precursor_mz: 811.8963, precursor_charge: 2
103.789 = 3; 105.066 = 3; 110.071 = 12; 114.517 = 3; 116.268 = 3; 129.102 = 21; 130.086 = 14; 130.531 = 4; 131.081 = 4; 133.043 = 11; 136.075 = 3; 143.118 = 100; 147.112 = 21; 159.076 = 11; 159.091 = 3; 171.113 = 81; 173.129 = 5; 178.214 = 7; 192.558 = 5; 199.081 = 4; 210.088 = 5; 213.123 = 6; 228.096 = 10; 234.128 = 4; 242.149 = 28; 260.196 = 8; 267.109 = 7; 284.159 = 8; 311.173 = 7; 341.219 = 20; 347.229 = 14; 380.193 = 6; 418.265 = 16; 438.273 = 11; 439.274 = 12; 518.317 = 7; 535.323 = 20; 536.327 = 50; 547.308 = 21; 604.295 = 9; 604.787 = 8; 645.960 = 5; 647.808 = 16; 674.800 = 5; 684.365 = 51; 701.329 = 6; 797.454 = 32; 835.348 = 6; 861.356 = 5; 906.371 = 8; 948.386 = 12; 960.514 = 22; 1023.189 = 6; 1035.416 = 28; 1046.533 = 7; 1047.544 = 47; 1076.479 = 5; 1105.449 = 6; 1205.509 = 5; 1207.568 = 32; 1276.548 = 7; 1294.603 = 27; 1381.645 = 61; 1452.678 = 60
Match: AVASSC(cam)SYLHEASLK (high)
Formula: C69H111N19O24S; Error: +0.6 ppm; Bond coverage: 13 of 14; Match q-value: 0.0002; Residues whose order the peaks leave open: A1-V2
Fragment ions: {"imm H": 110.071, "y1-H2O": 129.102, "y1-NH3": 130.086, "int. AS-CO": 131.081, "imm C(cam)": 133.043, "imm Y": 136.075, "a2": 143.118, "y1": 147.112, "int. AS": 159.076, "b2": 171.113, "b3": 242.149, "y2": 260.196, "int. HE": 267.109, "b4-H2O": 311.173, "y3": 347.229, "int. LHE": 380.193, "y4": 418.265, "y5": 547.308, "y10^2+": 604.295, "y11^2+": 647.808, "y6": 684.365, "y7": 797.454, "y8": 960.514, "y9": 1047.544, "b10": 1076.479, "y10": 1207.568, "b12": 1276.548, "y11": 1294.603, "y12": 1381.645, "y13": 1452.678}

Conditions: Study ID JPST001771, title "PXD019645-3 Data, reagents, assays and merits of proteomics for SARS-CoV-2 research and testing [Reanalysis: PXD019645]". The peptides result from digestion with trypsin. What were the spectra measured on? Orbitrap Fusion Lumos.